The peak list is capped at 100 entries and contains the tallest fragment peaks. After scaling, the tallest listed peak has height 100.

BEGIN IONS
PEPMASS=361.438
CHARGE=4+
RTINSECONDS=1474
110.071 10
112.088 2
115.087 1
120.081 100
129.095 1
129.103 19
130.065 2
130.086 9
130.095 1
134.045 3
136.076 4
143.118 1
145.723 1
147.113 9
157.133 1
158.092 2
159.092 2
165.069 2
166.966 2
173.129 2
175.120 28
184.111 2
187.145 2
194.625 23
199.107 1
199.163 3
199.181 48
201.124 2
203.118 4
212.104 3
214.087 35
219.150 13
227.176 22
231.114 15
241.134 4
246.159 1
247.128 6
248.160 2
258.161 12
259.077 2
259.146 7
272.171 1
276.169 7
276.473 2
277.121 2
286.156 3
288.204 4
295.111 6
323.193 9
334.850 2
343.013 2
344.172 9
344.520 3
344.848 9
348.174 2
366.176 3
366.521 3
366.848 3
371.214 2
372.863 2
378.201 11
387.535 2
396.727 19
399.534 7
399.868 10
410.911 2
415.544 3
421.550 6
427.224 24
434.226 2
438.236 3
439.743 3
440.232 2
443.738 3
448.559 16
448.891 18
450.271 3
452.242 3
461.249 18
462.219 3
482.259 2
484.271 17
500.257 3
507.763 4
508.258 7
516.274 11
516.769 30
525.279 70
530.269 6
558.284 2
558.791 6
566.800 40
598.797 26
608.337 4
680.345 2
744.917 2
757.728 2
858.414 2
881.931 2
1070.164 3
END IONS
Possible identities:
- VFM[Oxidation]QEFKEGRR, probability 99%
Modified residues: oxidation on M3
Theoretical neutral mass: 1441.7136 Da
Intensity explained: 53%
Bonds covered: 9 of 10
Protein: Actin-related protein 2/3 complex subunit 2 (ARPC2, O15144)
Neutral mass: 1441.723 Da
Order not fixed by the main ion series: G9-R10
Fragment ions:
imm(R-NH3)	112.09
imm(F)	120.08
y3^3	130.09
y1-NH3	158.09
y1	175.12
y3^2	194.63
a2	219.15
y4^2	259.15
int FK	276.17
int EF	277.12
int FM[Oxidation]	295.11
y5^2	323.19
y3-NH3	371.21
y6^2	396.73
y9^3	399.53
y10^3	448.56
y10^3 M+1	448.89
y7-H2O^2	452.24
y7^2	461.25
y4-NH3	500.26
y8-H2O^2	516.27
y8-NH3^2	516.77
y8^2	525.28
y9-CH4SO^2	566.80
y9^2	598.80

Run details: Material from Homo sapiens was analysed. Digestion was done with trypsin. Fragment ions were generated by HCD.